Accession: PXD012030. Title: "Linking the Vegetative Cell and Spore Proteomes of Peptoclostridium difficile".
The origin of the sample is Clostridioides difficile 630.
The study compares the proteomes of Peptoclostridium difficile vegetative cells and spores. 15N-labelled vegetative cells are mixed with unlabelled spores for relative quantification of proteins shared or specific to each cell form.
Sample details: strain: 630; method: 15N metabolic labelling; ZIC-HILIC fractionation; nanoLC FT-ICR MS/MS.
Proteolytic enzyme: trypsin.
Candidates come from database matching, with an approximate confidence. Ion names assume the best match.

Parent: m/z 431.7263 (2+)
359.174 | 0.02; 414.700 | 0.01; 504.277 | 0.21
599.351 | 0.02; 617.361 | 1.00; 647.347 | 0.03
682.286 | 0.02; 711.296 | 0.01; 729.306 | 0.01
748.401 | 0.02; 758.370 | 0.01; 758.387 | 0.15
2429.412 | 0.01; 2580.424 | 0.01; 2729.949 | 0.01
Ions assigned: 504.277 y5 | 617.361 y6 +I | 748.401 y7 +M | 359.174 b3 +NMI | 599.351 y6-H2O
Proposed peptide: NMITNAAK
Posterior probability: 90%
Molecular formula: C35H63N11O12S
Theoretical neutral mass: 861.4378 Da
Taxon: Clostridioides difficile
Measured neutral mass: 861.438 Da
Order taken from the database: T4-K8